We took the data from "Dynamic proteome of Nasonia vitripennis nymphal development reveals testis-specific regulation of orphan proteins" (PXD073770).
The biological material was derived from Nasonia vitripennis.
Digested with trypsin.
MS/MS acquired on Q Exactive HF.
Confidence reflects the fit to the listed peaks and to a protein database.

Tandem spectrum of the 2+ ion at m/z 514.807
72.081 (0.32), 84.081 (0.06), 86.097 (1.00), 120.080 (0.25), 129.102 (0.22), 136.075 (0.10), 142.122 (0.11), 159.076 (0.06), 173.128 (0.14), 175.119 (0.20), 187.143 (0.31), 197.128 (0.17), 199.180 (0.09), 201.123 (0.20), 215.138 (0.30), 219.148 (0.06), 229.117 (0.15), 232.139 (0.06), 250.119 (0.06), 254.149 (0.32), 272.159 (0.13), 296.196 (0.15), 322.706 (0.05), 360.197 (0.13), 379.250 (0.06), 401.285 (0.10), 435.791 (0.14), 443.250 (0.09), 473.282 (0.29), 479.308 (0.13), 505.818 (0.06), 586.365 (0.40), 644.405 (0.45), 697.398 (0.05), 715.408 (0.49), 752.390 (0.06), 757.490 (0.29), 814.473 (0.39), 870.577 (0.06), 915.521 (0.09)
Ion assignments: 175.12 -> y1 +R, 232.14 -> y2 +G, 360.20 -> y3 +Q, 473.28 -> y4 +I, 586.37 -> y5 +I, 715.41 -> y6 +E, 814.47 -> y7 +V, 915.52 -> y8 +T, 215.14 -> b2 +LT, 443.25 -> b4 +VE, 697.40 -> y6-H2O, 197.13 -> b2-H2O, 296.20 -> b3-H2O, 187.14 -> a2, 173.13 -> internal-TV-CO, 201.12 -> internal-TV, 229.12 -> internal-VE, 72.08 -> imm V, 86.10 -> imm L/I
Call: LTVEIIQGR
ID confidence: near certain
PTMs: none
Elemental formula: C45H81N13O14
Calculated mass: 1027.6026 Da
Bonds covered: 8 of 8
Protein match: Protein kinase C (100116629, A0A7M7LQG2)
Protein positions: 180-188
Residues whose order the peaks leave open: none
Further peaks fit a co-eluting peptide: ASLLKDIIR, charge 2, m/z 514.83; its peaks: 159.08 -> b2, 272.16 -> b3, 401.29 -> y3, 644.41 -> y5, 757.49 -> y6, 870.58 -> y7